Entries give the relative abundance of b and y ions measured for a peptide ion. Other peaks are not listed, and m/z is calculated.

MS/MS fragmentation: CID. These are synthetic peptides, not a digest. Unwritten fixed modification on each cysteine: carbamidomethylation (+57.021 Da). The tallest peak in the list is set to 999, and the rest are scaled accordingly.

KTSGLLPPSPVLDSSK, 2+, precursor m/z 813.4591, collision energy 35
230.150 2 b2
234.145 1 y2
317.182 2 b3
321.177 21 y3
374.203 3 b4
416.724 1 y8(2+)
436.204 17 y4
441.258 3 b9(2+)
465.251 1 y9(2+)
487.287 45 b5
513.777 18 y10(2+)
539.319 6 b11(2+)
549.288 14 y5
570.319 4 y11(2+)
600.372 383 b6
648.356 3 y6
653.374 2 b13(2+)
655.372 1 y13(2+)
696.890 3 b14(2+)
697.424 20 b7
740.406 7 b15(2+)
745.409 36 y7
749.412 7 y15(2+)
794.477 5 b8
832.441 28 y8
881.509 22 b9
929.494 47 y9
978.562 1 b10
1026.547 999 y10
1077.630 15 b11
1139.631 103 y11
1190.714 17 b12
1252.715 8 y12
1305.741 38 b13
1309.736 9 y13
1392.773 7 b14
1396.768 23 y14
1479.805 10 b15
1497.816 17 y15

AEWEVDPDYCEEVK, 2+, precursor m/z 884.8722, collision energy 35
375.224 9 y3
387.166 57 b3
504.266 16 y4
516.209 179 b4
520.224 3 y8(2+)
577.737 1 y9(2+)
615.277 272 b5
627.271 2 y10(2+)
664.297 79 y5
691.793 2 y11(2+)
730.304 362 b6
784.832 430 y12(2+)
827.357 46 b7
827.360 46 y6
849.354 6 y13(2+)
942.384 39 b8
942.387 39 y7
1039.440 927 y8
1105.447 61 b9
1154.467 999 y9
1253.535 274 y10
1265.478 27 b10
1382.578 86 y11
1394.521 21 b11
1523.563 31 b12
1568.657 11 y12
1622.631 94 b13

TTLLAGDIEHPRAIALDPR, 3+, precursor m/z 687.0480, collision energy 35
272.172 197 y2
286.164 1 y5(2+)
316.187 3 b3
342.706 2 y6(2+)
378.224 1 y7(2+)
387.199 1 y3
429.271 2 b4
456.275 2 y8(2+)
500.283 4 y4
500.308 4 b5
504.801 6 y9(2+)
526.275 2 b10(2+)
557.329 5 b6
571.320 4 y5
573.331 13 y10(2+)
574.801 4 b11(2+)
637.852 6 y11(2+)
652.852 4 b12(2+)
672.356 12 b7
694.394 1 y12(2+)
744.912 6 b14(2+)
751.907 3 y13(2+)
780.418 28 y14(2+)
780.431 28 b15(2+)
785.440 4 b8
815.937 33 y15(2+)
836.973 5 b16(2+)
872.479 19 y16(2+)
894.486 999 b17(2+)
911.542 2 y8
914.483 9 b9
943.013 3 b18(2+)
1008.595 1 y9
1051.542 9 b10
1145.654 1 y10
1148.595 1 b11
1488.817 1 b14
1502.807 1 y13

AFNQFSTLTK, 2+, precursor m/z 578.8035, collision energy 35
219.113 211 b2
248.160 143 y2
275.166 2 y5(2+)
333.156 89 b3
348.700 1 y6(2+)
361.245 72 y3
412.729 5 y7(2+)
461.214 301 b4
462.292 284 y4
469.751 807 y8(2+)
543.285 191 y9(2+)
549.324 518 y5
608.283 245 b5
695.315 73 b6
696.393 772 y6
796.362 37 b7
824.451 346 y7
909.446 82 b8
938.494 999 y8
1010.494 159 b9
1085.563 2 y9

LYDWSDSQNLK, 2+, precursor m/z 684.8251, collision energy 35
260.197 36 y2
277.155 144 b2
295.169 2 y5(2+)
374.240 64 y3
392.182 285 b3
396.198 2 y7(2+)
489.238 27 y8(2+)
502.298 58 y4
546.751 44 y9(2+)
578.261 182 b4
589.330 187 y5
628.283 78 y10(2+)
665.293 96 b5
704.357 280 y6
780.320 111 b6
791.389 712 y7
867.352 32 b7
977.469 438 y8
995.411 57 b8
1092.496 999 y9
1109.453 45 b9
1222.537 115 b10
1255.559 30 y10

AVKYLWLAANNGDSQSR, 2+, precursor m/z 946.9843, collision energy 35
299.208 8 b3
390.210 25 y3
439.192 6 y8(2+)
462.271 128 b4
473.281 11 b8(2+)
474.710 1 y9(2+)
477.242 393 y4
510.229 3 y10(2+)
565.821 1 b10(2+)
566.771 1 y11(2+)
575.355 228 b5
592.269 95 y5
649.290 190 y6
651.354 14 b12(2+)
659.810 17 y12(2+)
716.352 15 y13(2+)
752.383 5 b14(2+)
761.434 268 b6
763.333 264 y7
816.412 9 b15(2+)
859.928 16 b16(2+)
861.932 301 y15(2+)
874.519 485 b7
877.376 500 y8
911.466 26 y16(2+)
948.413 2 y9
1016.593 282 b9
1019.450 999 y10
1130.636 129 b10
1132.534 569 y11
1244.679 78 b11
1301.700 59 b12
1318.613 513 y12
1416.727 163 b13
1431.698 231 y13
1503.759 28 b14
1594.761 120 y14
1631.818 38 b15
1718.850 21 b16
1722.856 6 y15

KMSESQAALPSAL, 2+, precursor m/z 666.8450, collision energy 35
203.139 5 y2
260.143 4 b2
290.171 8 y3
346.158 1 b6(2+)
347.175 2 b3
387.224 595 y4
417.195 1 b8(2+)
473.737 8 b9(2+)
476.217 20 b4
500.308 180 y5
522.263 14 b10(2+)
563.249 13 b5
565.779 21 b11(2+)
571.345 23 y6
601.298 199 b12(2+)
642.382 26 y7
691.308 29 b6
762.345 47 b7
770.441 6 y8
833.382 193 b8
857.473 15 y9
946.466 999 b9
986.515 3 y10
1043.519 2 b10
1073.547 9 y11
1130.551 19 b11
1201.588 4 b12
1204.588 5 y12

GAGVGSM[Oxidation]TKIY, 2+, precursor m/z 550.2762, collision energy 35
182.081 377 y1
186.087 46 b3
285.156 179 b4
295.165 481 y2
336.175 2 y5(2+)
342.177 44 b5
403.197 130 b9(2+)
408.202 23 y7(2+)
423.260 88 y3
429.209 23 b6
457.736 101 y8(2+)
459.739 438 b10(2+)
486.247 206 y9(2+)
521.766 115 y10(2+)
524.308 103 y4
576.245 28 b7
671.343 65 y5
677.292 88 b8
758.375 138 y6
805.387 920 b9
815.397 738 y7
914.465 15 y8
918.471 999 b10
971.487 35 y9

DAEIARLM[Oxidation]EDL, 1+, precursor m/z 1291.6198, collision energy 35
376.171 1 y3
429.198 9 b4
500.235 14 b5
523.207 4 y4
636.291 5 y5
656.336 71 b6
769.420 30 b7
792.392 12 y6
863.429 18 y7
916.456 24 b8
976.513 175 y8
1045.498 242 b9
1105.556 23 y9
1160.525 999 b10
1176.593 959 y10

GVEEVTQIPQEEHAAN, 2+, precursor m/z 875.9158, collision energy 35
275.135 1 y3
286.140 4 b3
412.194 17 y4
415.182 19 b4
448.199 1 y8(2+)
504.741 1 y9(2+)
514.251 59 b5
541.237 16 y5
568.770 1 y10(2+)
615.298 46 b6
619.294 3 y11(2+)
668.828 2 y12(2+)
670.279 28 y6
733.350 13 y13(2+)
738.852 6 b13(2+)
743.357 126 b7
774.370 9 b14(2+)
797.871 12 y14(2+)
798.338 20 y7
809.889 133 b15(2+)
847.405 1 y15(2+)
856.441 480 b8
895.390 999 y8
953.494 11 b9
1008.474 345 y9
1081.552 19 b10
1136.533 64 y10
1210.595 21 b11
1237.581 173 y11
1336.649 22 y12
1339.638 17 b12
1465.692 5 y13
1476.697 4 b13
1547.734 2 b14
1594.734 1 y14
1618.771 2 b15